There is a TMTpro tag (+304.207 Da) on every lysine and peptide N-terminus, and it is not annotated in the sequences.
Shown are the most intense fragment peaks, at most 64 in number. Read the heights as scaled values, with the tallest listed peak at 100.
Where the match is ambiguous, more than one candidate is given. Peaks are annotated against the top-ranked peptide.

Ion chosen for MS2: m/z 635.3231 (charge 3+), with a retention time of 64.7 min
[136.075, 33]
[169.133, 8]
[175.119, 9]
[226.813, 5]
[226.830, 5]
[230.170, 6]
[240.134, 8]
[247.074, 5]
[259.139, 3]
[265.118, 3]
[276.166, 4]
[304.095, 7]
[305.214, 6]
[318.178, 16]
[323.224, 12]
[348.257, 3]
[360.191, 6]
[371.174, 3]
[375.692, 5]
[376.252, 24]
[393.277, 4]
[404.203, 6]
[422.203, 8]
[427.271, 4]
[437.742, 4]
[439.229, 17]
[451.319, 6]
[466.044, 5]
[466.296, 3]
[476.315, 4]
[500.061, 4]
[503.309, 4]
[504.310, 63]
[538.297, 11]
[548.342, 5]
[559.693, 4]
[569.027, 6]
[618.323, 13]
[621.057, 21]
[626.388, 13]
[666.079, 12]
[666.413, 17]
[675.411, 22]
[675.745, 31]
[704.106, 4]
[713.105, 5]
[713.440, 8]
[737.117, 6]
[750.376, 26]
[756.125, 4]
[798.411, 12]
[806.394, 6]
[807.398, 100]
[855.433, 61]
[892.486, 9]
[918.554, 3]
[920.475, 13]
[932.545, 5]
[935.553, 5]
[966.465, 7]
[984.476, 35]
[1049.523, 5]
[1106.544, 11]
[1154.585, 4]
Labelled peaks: immonium Y = 136.075, y1 = 175.119, int(MD) = 247.074, y2-NH3 = 259.139, int(YT) = 265.118, y2 = 276.166, int(MDG) = 304.095, intact tag = 305.214, y5++ = 318.178, a1 = 348.257, int(YPV) = 360.191, b1 = 376.252, y3-NH3 = 422.203, y3 = 439.229, a2 = 476.315, b2 = 504.310, y4 = 538.297, b3-NH3 = 618.323, b4 = 750.376, y6 = 798.411, b5 = 807.398, y7 = 855.433, a6 = 892.486, b6 = 920.475, y8-H2O = 966.465, y8 = 984.476, b7 = 1049.523, b8 = 1106.544, y10 = 1154.585
Sequence: AQMDGLEGYPVYTR
How sure: high, 99%
Mods: only the fixed ones | Molecular formula: C78[13C]7H131N19[15N]2O26S | Bonds covered: 12 of 13 | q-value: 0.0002

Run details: The digestion used trypsin. Measurements were performed with Orbitrap Fusion Lumos as the instrument.